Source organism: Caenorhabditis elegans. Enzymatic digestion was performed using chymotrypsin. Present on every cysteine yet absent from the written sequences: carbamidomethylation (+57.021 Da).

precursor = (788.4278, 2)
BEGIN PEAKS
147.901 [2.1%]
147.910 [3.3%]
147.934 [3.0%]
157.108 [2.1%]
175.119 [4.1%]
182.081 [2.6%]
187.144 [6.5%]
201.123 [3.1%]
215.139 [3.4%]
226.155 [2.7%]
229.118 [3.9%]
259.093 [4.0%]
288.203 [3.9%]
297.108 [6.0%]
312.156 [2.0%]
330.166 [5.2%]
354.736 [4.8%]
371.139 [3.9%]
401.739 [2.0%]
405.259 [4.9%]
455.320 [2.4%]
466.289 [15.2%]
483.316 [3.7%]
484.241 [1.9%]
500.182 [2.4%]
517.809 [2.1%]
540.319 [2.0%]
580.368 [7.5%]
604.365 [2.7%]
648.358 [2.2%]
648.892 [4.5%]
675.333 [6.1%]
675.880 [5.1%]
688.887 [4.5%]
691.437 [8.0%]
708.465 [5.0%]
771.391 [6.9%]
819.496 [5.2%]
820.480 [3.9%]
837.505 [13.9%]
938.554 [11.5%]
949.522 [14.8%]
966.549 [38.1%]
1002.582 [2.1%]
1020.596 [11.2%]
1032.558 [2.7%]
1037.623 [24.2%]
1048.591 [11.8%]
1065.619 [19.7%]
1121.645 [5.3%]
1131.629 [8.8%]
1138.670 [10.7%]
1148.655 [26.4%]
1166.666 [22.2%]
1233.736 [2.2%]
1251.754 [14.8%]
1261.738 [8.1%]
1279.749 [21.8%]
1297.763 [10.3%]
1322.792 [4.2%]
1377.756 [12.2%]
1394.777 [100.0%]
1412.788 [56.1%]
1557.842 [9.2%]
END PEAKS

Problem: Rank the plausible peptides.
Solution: RRVAPKEEVTLDY (confident)

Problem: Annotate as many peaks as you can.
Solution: 182.081 -> y(1); 187.144 -> int(TL-CO); 201.123 -> int(VT); 215.139 -> int(TL); 226.155 -> int(PK); 229.118 -> int(EV); 259.093 -> int(EE); 297.108 -> y(2); 312.156 -> int(EVT-H2O); 330.166 -> int(EVT); 354.736 -> b(6)^2+; 455.320 -> a(4); 466.289 -> b(4)-NH3; 483.316 -> b(4); 484.241 -> int(PKEE); 580.368 -> b(5); 688.887 -> b(12)-H2O^2+; 691.437 -> b(6)-NH3; 708.465 -> b(6); 819.496 -> b(7)-H2O; 820.480 -> b(7)-NH3; 837.505 -> b(7); 938.554 -> a(8); 949.522 -> b(8)-NH3; 966.549 -> b(8); 1037.623 -> a(9); 1048.591 -> b(9)-NH3; 1065.619 -> b(9); 1138.670 -> a(10); 1148.655 -> b(10)-H2O; 1166.666 -> b(10); 1251.754 -> a(11); 1261.738 -> b(11)-H2O; 1279.749 -> b(11); 1377.756 -> b(12)-NH3; 1394.777 -> b(12)